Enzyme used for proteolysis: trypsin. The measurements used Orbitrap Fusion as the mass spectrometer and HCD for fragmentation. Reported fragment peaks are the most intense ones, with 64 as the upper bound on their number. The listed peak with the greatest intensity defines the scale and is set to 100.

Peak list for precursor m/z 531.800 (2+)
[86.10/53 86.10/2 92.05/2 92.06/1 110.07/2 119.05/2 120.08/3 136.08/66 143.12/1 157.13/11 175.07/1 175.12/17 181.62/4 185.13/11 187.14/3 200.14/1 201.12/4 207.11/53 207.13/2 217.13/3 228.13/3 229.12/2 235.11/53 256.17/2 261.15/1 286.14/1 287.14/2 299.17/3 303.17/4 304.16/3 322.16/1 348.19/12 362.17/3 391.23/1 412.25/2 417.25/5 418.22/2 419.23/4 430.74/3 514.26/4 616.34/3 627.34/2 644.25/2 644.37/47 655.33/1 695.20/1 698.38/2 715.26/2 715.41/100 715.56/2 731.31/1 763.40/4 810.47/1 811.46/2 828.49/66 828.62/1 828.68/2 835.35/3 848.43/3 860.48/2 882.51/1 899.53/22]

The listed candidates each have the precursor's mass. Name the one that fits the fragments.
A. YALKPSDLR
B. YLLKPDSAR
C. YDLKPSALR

Answer A: YALKPSDLR.

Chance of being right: 0.85
Peaks accounted for: 86.10 imm L/I, 136.08 imm Y, 157.13 int AL-CO, 175.12 y1, 185.13 int AL, 201.12 int DL-CO, 207.11 a2, 229.12 int DL, 235.11 b2, 348.19 b3, 698.38 y6-NH3, 715.41 y6, 810.47 y7-H2O, 828.49 y7, 899.53 y8